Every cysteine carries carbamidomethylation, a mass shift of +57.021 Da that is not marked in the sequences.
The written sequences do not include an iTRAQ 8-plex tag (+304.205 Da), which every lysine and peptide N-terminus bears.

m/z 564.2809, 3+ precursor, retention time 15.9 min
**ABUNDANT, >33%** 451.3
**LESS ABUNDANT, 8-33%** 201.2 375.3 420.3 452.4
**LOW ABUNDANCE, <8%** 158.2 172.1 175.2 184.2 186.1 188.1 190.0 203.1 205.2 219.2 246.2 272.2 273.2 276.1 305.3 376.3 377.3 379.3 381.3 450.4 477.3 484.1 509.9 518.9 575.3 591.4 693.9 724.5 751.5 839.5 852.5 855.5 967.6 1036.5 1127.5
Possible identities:
#1 DGNCTDCIK [0.99]
Molecular formula: C54[13C]14H115N19[15N]2O24S2 | Intensity explained: 56% | Cleavages seen: 7 of 8 | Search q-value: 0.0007 | Source protein: Mitochondrial import receptor subunit TOM34 (Tomm34, Q3KRD5) | Residues: 64-72 | Order taken from the database: D1-G2
Annotation: 420.3 = b(1) or y(4)^2+, 451.3 = y(1), 452.4 = y(1) M+1, 477.3 = b(2), 591.4 = b(3), 724.5 = y(3), 751.5 = b(4), 839.5 = y(4), 852.5 = b(5), 967.6 = b(6), 1127.5 = b(7)

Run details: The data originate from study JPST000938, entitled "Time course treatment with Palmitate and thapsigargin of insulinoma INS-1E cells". The sample was taken from Rattus rattus. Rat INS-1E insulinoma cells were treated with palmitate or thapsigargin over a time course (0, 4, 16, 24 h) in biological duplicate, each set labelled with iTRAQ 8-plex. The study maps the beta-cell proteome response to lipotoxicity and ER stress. Recorded for this sample: material: INS-1E insulinoma cells; strain: INS-1E. The proteins were cleaved with trypsin. Mass spectrometer LTQ Orbitrap Velos, fragmentation CID. Expect fragment mass errors of up to 0.5 m/z.